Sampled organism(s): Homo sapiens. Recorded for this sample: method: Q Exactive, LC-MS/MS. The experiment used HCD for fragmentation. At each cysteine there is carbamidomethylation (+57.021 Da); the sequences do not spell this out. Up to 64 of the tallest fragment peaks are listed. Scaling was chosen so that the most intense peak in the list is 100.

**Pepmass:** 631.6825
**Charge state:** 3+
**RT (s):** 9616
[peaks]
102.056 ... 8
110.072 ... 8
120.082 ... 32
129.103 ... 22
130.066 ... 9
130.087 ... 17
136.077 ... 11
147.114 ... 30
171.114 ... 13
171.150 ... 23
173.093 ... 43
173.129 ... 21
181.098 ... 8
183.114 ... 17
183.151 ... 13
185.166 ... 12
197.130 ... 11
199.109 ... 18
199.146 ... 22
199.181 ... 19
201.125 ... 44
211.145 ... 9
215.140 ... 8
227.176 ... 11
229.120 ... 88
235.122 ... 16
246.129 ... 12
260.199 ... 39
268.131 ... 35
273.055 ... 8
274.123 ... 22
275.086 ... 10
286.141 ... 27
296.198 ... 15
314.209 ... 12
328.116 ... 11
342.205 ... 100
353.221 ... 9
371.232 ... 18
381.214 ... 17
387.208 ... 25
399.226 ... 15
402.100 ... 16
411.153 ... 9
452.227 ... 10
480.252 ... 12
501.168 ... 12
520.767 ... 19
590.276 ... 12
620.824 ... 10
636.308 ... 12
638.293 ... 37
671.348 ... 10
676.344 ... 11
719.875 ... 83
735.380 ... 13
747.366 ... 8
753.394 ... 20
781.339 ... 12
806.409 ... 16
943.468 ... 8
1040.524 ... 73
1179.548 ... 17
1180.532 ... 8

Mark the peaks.
147.114 = y1 +K, 260.199 = y2 +I, 268.131 = y4++ +CD, 636.308 = y5 +T, 735.380 = y6 +V, 806.409 = y7 +A, 943.468 = y8 +H, 1040.524 = y9 +P, 520.767 = y9++, 620.824 = y11++ +SL, 671.348 = y12++ +T, 719.875 = y13++ +P, 229.120 = b2 +ID, 342.205 = b3 +L, 129.103 = y1-H2O, 130.087 = y1-NH3, 201.125 = a2, 314.209 = a3, 171.114 = int AV, 181.098 = int PT-H2O, 183.151 = int LP-CO, 199.109 = int PT, 199.181 = int LL-CO, 211.145 = int LP, 227.176 = int LL, 235.122 = int PH, 286.141 = int PTS, 399.226 = int LPTS, 110.072 = immonium H

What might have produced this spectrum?
IDLLPTSLPHAVTCDIK
Probability: 0.99